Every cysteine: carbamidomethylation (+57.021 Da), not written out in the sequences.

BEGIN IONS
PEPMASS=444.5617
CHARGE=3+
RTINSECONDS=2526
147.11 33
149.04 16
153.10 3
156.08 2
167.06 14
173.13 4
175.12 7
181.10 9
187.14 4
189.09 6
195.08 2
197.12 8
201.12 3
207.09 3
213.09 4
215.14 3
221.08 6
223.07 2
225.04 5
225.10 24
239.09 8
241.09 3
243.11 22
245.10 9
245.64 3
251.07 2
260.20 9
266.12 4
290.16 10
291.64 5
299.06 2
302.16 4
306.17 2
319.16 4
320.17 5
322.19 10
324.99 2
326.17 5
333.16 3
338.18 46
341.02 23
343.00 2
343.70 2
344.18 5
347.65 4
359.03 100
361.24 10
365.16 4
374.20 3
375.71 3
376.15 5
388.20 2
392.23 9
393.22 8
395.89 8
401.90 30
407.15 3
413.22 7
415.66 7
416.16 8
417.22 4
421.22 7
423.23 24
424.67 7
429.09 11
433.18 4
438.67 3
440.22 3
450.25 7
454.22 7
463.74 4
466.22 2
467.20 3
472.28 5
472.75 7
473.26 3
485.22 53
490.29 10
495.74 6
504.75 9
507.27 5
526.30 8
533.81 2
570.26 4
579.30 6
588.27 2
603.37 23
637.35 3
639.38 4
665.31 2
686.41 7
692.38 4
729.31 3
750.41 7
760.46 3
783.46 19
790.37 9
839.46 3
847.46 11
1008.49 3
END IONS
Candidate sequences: {"HSLM[Oxidation]PM[Oxidation]LETLK": 0.99}
PTMs: oxidation on M4 and oxidation on M6 | Monoisotopic mass: 1330.6625 Da | Precursor error: +0.6 ppm | Bonds covered: 9 of 10 | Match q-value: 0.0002 | Source protein: Apolipoprotein A-I (Apoa1, Q00623) | Protein's organism: Mus musculus | Measured neutral mass: 1330.663 Da
Interpreted peaks: [(485.22, "b4"), (338.18, "b3"), (147.11, "y1"), (225.10, "b2"), (423.23, "p-CH4SO+++"), (603.37, "y5"), (243.11, "b4++"), (783.46, "y7-CH4SO"), (847.46, "y7"), (361.24, "y3"), (490.29, "y4"), (260.20, "y2"), (686.41, "y6-CH4SO"), (421.22, "b4-CH4SO"), (750.41, "y6"), (320.17, "b3-H2O"), (344.18, "int(LET)"), (472.28, "y4-H2O"), (326.17, "int(LET-H2O)"), (291.64, "b5++"), (365.16, "b6++"), (729.31, "b6"), (375.71, "y6++"), (467.20, "b4-H2O"), (207.09, "b2-H2O"), (473.26, "y4-NH3"), (1008.49, "b9-CH4SO"), (588.27, "int(PM[Oxidation]LET)"), (665.31, "b6-CH4SO")]

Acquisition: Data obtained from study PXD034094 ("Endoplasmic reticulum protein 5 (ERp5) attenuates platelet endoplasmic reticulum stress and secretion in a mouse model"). Source organism: Mus musculus. Sample details: genotype: wild type; material: platelet releasate; treatment: thrombin 0.5 U/ml; time: 5 min; sex: male. Proteins were digested with trypsin. Mass spectrometer: Q Exactive HF. Fragmentation method: HCD.